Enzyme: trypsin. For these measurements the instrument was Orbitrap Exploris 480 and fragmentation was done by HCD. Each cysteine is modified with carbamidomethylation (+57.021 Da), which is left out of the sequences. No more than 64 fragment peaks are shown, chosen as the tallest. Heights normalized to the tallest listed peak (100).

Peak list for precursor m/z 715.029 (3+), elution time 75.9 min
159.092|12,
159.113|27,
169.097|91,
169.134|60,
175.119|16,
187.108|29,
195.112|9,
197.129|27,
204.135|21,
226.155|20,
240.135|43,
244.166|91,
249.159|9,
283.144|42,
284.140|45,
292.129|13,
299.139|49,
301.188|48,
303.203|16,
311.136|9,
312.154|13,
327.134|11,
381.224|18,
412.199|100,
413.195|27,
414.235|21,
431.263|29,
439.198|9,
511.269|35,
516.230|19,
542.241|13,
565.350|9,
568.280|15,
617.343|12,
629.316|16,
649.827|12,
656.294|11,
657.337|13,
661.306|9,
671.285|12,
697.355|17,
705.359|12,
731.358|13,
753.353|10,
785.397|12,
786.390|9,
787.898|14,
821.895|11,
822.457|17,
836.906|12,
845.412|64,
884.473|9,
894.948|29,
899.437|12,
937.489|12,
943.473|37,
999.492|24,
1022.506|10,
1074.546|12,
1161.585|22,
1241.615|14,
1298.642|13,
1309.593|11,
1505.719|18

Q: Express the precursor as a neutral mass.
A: 2142.065 Da, where the mass equals 3 times (m/z − 1.00728).

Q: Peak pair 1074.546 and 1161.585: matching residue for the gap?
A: The match is serine (S): gap 87.039, residue mass 87.032.

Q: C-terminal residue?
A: Residue: lysine (K).

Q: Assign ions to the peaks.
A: 244.17 is y2, 381.22 is y3, 565.35 is y5, 822.46 is y7, 937.49 is y8, 1074.55 is y9, 1161.59 is y10, 1298.64 is y11, 649.83 is y11^2+, 731.36 is y12^2+, 787.90 is y13^2+, 845.41 is y14^2+, 894.95 is y15^2+, 943.47 is y16^2+, 629.32 is y16^3+, 1022.51 is y18^2+, 187.11 is b2, 661.31 is b12^2+, 226.16 is y2-H2O, 836.91 is y14-NH3^2+, 169.10 is b2-H2O, 240.14 is b3-H2O, 159.11 is a2, 312.15 is internal PVN[Deamidated], 159.09 is immonium W

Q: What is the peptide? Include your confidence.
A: VSAPVN[Deamidated]LYHSHDAWLAHPK - almost certain, 99%